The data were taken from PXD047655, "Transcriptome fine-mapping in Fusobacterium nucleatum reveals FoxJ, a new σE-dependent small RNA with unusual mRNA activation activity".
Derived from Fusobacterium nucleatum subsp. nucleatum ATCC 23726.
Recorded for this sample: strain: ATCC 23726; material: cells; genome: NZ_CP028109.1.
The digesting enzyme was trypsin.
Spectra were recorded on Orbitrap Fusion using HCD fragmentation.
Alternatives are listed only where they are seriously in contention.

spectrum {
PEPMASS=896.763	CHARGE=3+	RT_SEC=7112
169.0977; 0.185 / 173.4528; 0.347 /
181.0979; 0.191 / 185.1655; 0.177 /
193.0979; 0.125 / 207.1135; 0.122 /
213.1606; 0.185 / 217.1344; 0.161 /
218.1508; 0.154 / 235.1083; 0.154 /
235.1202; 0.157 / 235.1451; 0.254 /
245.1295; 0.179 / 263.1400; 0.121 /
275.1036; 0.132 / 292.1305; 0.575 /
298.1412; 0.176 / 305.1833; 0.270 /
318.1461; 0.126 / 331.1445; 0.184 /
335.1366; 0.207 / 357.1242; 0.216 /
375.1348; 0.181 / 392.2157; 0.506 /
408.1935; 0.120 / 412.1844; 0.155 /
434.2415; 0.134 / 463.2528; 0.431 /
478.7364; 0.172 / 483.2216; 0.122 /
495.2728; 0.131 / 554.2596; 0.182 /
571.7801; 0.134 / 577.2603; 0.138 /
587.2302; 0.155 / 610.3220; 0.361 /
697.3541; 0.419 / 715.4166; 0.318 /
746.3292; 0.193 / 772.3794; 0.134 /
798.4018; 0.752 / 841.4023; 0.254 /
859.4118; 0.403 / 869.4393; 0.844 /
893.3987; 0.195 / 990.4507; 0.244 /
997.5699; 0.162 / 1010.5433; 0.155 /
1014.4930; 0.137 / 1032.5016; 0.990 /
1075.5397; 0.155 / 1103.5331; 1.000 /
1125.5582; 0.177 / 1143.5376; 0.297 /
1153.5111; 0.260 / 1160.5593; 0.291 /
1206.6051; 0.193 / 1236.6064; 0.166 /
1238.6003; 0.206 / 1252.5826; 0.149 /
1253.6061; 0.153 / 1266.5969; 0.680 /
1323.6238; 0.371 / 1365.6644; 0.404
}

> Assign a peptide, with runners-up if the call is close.
IPHFYNSPFYVYQYATSFASSAK
P(correct): 99%

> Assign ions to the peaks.
  1103.5331 b9
  1032.5016 y10
  869.4393 y9
  798.4018 y8
  1266.5969 b10
  292.1305 YQ internal
  392.2157 y4
  463.2528 y5
  697.3541 y7
  1365.6644 b11
  859.4118 b7
  1323.6238 y12
  610.3220 y6
  1143.5376 y11-NH3
  1160.5593 y11
  305.1833 y3
  235.1451 YV-CO internal
  841.4023 b7-H2O
  1238.6003 a10
  746.3292 PHFYNS internal
  554.2596 YVYQ internal
  245.1295 PF internal
  478.7364 b8(2+)
  217.1344 PF-CO internal
  235.1202 PH internal
  1075.5397 a9
  218.1508 y2
  235.1083 YA internal
  1014.4930 y10-H2O
  571.7801 y11-H2O(2+)
  772.3794 b6
  495.2728 b4
  207.1135 YA-CO internal
  263.1400 YV internal
  408.1935 PFY internal

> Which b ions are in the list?
b4, b6, b7, b8, b9, b10 and b11.

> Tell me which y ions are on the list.
y2, y3, y4, y5, y6, y7, y8, y9, y10, y11 and y12.

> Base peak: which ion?
That peak, m/z 1103.5331, is b9: the first 9 residues (IPHFYNSPF), charge 1+.